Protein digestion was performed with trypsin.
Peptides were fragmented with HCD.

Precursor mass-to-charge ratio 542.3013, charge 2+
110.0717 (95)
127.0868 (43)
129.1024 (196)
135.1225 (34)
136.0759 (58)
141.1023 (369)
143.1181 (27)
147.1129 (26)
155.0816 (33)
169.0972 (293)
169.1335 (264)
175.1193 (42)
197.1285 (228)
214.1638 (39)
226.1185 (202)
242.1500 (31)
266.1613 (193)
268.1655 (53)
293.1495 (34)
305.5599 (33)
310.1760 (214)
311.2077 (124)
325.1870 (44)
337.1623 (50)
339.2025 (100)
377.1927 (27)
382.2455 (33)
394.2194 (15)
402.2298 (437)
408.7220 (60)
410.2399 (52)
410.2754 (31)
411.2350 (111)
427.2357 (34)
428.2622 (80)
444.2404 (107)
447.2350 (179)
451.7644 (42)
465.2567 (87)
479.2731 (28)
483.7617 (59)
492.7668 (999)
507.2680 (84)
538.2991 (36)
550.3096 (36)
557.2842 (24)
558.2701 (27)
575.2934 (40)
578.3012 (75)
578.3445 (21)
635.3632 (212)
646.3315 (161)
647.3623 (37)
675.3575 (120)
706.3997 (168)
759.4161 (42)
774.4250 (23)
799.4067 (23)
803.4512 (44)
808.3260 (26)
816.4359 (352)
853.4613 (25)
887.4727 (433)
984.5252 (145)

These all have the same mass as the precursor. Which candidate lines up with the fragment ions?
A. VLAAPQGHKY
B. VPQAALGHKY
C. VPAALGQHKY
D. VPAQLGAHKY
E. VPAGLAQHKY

Answer: E
For the b and y ions, the match counts are 6 for A, 11 for B, 14 for C, 13 for D and 16 for E.

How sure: 99%
Marked peaks: y9++ = 492.7668 | y8 = 887.4727 | internal-PA-CO = 141.1023 | y7 = 816.4359 | internal-PA = 169.0972 | a2 = 169.1335 | b2 = 197.1285 | y2 = 310.1760 | internal-PAG = 226.1185 | internal-HK = 266.1613 | y3 = 447.2350 | y5 = 646.3315 | y9 = 984.5252 | y8++ = 444.2404 | internal-PAGL = 339.2025 | immonium H = 110.0717 | internal-AQHK = 465.2567 | y7++ = 408.7220 | immonium Y = 136.0759 | b3 = 268.1655 | internal-PAGLA = 410.2399 | internal-AQH = 337.1623 | b4 = 325.1870 | y6 = 759.4161 | b9++ = 451.7644 | y4 = 575.2934 | internal-PAGLAQ = 538.2991 | y2-NH3 = 293.1495 | internal-AGL = 242.1500 | y4-NH3 = 558.2701 | y4-H2O = 557.2842 | y7-NH3 = 799.4067 | b8 = 774.4250 | internal-QHK = 394.2194